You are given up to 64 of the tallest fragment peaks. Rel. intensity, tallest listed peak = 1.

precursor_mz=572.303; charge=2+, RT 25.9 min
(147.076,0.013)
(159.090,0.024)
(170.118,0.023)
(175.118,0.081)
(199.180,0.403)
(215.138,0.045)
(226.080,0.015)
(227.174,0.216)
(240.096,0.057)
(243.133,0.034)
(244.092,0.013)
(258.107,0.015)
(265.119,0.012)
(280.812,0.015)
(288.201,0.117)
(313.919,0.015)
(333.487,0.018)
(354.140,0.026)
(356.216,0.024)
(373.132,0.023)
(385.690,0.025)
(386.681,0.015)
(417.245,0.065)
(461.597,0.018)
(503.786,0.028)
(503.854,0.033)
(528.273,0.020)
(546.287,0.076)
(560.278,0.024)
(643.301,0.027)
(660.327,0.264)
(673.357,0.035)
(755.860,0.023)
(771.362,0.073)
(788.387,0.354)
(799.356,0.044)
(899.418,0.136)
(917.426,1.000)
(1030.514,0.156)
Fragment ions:
mz,ion
175.118,y1
199.180,a2
215.138,internal LE-CO
226.080,internal NE-H2O
227.174,b2
240.096,internal EQ-H2O
243.133,internal LE
244.092,internal NE
258.107,internal EQ
288.201,y2
356.216,b3
373.132,internal NEE
385.690,y6-H2O++
417.245,y3
528.273,y4-H2O
546.287,y4
643.301,y5-NH3
660.327,y5
771.362,y6-NH3
788.387,y6
899.418,y7-H2O
917.426,y7
1030.514,y8
Leading candidate: LLEQNEELR
Assignment confidence: 0.99
Modified residues: none
Matched intensity: 90%
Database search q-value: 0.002
Residues the ladder does not order: none

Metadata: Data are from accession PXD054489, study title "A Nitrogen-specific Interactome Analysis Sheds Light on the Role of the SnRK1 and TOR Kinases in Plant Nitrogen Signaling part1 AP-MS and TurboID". The sample material stems from Arabidopsis thaliana. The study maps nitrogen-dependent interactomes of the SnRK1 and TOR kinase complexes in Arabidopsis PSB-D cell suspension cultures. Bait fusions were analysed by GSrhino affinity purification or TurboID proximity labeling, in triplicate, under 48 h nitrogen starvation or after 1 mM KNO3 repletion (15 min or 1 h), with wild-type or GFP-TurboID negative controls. Sample details: strain: PSB-D cell culture; material: cell suspension culture cells. Protein cleavage by trypsin. Acquisition was done on Q Exactive.